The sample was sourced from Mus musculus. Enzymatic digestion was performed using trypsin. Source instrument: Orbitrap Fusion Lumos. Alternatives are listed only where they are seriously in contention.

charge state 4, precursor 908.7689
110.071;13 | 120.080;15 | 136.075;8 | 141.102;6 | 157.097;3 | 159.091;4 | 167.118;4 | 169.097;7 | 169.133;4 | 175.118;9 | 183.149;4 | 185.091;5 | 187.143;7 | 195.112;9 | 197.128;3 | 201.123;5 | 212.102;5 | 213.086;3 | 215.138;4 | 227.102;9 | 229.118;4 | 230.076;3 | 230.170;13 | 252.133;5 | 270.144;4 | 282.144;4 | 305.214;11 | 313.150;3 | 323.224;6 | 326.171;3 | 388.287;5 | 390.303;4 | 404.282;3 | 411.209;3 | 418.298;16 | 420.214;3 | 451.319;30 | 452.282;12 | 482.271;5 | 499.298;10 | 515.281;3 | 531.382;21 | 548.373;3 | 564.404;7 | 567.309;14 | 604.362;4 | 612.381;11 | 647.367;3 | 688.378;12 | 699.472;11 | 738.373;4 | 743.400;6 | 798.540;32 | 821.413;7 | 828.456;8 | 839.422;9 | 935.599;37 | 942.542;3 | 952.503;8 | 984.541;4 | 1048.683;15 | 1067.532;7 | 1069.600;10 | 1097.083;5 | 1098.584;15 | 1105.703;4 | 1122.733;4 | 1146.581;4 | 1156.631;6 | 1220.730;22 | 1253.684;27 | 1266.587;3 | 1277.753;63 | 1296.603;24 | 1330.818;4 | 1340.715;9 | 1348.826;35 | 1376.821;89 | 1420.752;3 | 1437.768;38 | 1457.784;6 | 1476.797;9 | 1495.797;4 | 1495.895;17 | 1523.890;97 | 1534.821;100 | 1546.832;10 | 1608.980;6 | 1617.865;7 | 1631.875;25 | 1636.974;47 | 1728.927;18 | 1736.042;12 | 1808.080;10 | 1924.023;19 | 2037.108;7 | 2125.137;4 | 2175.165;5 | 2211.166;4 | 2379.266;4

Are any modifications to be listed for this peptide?
Yes, as follows: a TMTpro tag on the N-terminus.

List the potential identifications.
[TMTpro]-LIPAVHLGDGVFLVAPPPPPSPSGALSELPGGLR
Certainty: firm

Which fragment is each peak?
175.118 y1, 499.298 y5, 612.381 y6, 828.456 y8, 1069.600 y11, 1156.631 y12, 1253.684 y13, 1340.715 y14, 1437.768 y15, 1534.821 y16, 1631.875 y17, 1728.927 y18, 418.298 b1, 531.382 b2, 699.472 b4, 798.540 b5, 935.599 b6, 1048.683 b7, 1105.703 b8, 1220.730 b9, 1277.753 b10, 1376.821 b11, 1523.890 b12, 1636.974 b13, 1736.042 b14, 482.271 y5-NH3, 1420.752 y15-NH3, 390.303 a1, 1348.826 a11, 1495.895 a12, 1608.980 a13, 141.102 int PA-CO, 157.097 int GV, 167.118 int PP-CO, 169.097 int PA, 185.091 int PS, 195.112 int PP, 201.123 int LS, 212.102 int PGG, 230.076 int GDG, 282.144 int PPS, 313.150 int PSGA, 110.071 H immonium, 120.080 F immonium, 305.214 whole tag